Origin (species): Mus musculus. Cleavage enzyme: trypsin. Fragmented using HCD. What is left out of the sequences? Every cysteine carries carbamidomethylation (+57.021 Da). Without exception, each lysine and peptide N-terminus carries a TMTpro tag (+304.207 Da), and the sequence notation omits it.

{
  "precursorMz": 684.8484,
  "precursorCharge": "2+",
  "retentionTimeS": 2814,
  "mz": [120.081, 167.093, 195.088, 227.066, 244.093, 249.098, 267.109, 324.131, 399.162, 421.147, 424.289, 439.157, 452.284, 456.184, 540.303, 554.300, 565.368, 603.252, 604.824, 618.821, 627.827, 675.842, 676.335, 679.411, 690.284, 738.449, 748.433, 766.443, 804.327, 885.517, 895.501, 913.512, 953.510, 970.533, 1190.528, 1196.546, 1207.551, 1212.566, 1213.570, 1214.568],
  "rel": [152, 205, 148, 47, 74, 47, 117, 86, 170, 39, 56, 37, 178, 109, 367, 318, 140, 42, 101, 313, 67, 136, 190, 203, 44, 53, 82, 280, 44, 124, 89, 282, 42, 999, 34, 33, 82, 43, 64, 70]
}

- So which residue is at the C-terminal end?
  The residue is asparagine (N).

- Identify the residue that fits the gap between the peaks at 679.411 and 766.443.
  The separation is 87.032, consistent with serine (S) at residue mass 87.032.

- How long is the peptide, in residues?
  A total of 9 residues.

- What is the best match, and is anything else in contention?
  FINSFGHEN
Estimated probability: 99%

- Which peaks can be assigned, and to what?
  y3 399.162, y4 456.184, y5 603.252, y6 690.284, y7 804.327, b1 452.284, b2 565.368, b3 679.411, b4 766.443, b5 913.512, b6 970.533, b7^2+ 554.300, b8^2+ 618.821, y2-H2O 244.093, y4-NH3 439.157, b4-H2O 748.433, b5-H2O 895.501, b6-NH3 953.510, a1 424.289, a4 738.449, a5 885.517, parent-H2O^2+ 675.842, parent-NH3^2+ 676.335, internal-GH-CO 167.093, internal-GH 195.088, internal-HE-H2O 249.098, internal-HE 267.109, internal-GHE 324.131, immonium F 120.081

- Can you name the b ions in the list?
  b1, b2, b3, b4, b5, b6, b7 and b8.